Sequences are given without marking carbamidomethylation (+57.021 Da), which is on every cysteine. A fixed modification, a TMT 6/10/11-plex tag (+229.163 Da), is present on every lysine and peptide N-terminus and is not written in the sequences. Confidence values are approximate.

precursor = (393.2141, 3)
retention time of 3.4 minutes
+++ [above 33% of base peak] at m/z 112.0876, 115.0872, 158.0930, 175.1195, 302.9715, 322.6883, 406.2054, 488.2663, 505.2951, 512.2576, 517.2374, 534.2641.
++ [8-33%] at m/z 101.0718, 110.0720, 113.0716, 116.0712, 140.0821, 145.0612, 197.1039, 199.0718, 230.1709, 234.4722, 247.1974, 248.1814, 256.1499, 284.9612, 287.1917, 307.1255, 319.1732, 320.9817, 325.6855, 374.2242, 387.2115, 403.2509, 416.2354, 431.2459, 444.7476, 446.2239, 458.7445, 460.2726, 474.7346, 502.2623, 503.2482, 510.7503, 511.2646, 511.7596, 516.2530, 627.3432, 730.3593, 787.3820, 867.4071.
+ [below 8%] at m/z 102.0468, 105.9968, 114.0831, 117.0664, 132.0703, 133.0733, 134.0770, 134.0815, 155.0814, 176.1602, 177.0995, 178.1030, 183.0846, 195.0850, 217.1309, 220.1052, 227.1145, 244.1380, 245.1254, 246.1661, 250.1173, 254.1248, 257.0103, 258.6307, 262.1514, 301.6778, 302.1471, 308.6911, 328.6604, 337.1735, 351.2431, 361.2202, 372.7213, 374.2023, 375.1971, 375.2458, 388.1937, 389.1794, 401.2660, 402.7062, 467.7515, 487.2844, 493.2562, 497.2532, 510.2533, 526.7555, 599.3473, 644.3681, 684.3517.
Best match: GSGGRQSGSR
Chance of being right: 99%
Modified residues: only the fixed ones | Calculated monoisotopic mass: 1176.6162 Da | Protein: Keratin, type II cytoskeletal 2 epidermal (KRT2, P35908) | Neutral mass: 1176.620 Da | Specificity: one end was not made by the enzyme | Stretches of unproven order: none
Annotation:
101.0718 Imm-Q
112.0876 Imm-R-NH3
117.0664 internal SG-CO
145.0612 internal SG
158.0930 y1-NH3
175.1195 y1
230.1709 cleaved tag
244.1380 y2-H2O
245.1254 y2-NH3
258.6307 y5-H2O^2+
262.1514 y2
287.1917 b1
302.1471 y3-NH3
319.1732 y3
322.6883 b5^2+
337.1735 y6-NH3^2+
374.2242 b2
387.2115 parent-H2O^3+
388.1937 y4-H2O
389.1794 y4-NH3
402.7062 y8^2+
403.2509 a3
406.2054 y4
431.2459 b3
446.2239 y9^2+
458.7445 b8^2+
460.2726 a4
488.2663 b4
493.2562 b9-H2O^2+
502.2623 b9^2+
516.2530 y5-H2O
517.2374 y5-NH3
534.2641 y5
627.3432 b5-NH3
644.3681 b5
730.3593 y7-NH3
787.3820 y8-NH3

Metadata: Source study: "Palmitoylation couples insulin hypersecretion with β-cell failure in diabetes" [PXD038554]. The sample comes from Mus musculus. Islet lysates blocked with MMTS, palmitoylated proteins captured on thiopropyl-sepharose with hydroxylamine cleavage (acyl-RAC), trypsin digested, TMT10plex labelled, nano-LC-MS/MS on Q Exactive HF. Recorded for this sample: material: pancreatic islets; extract: acyl-RAC palmitoylated protein enrichment. The proteins were cleaved with trypsin. Note that the instrument was Q Exactive HF.